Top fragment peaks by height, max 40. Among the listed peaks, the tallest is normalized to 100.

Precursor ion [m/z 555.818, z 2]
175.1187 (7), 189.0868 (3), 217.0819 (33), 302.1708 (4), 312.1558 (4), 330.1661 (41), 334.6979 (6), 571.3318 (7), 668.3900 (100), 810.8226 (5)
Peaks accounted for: 668.39 is y5 | 330.17 is b3 | 217.08 is b2 | 571.33 is y4 | 175.12 is y1 | 334.70 is y5++ | 302.17 is a3 | 312.16 is b3-H2O | 189.09 is a2
Peptide candidates:
- TDLIPPWLR	secure, 99%
Cleavages seen: 5 of 8; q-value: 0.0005; Source protein: ABC transporter (THAPSDRAFT_27557, B8BYH1); Residues: 527-535; Precursor neutral mass: 1109.621 Da; Order not shown by the fragments: T1-D2, P6-L8

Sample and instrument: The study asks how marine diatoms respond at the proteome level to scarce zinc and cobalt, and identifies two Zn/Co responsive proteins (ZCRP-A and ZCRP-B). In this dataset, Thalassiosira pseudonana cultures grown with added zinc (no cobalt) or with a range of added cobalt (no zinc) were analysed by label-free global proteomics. Sample details: organism: Thalassiosira pseudonana; strain: CCMP1335; material: whole cells; treatment: cobalt added (no zinc); time: log phase; medium: EDTA-buffered trace metal seawater medium. Digestion was done with trypsin. Instrument of acquisition: Q Exactive.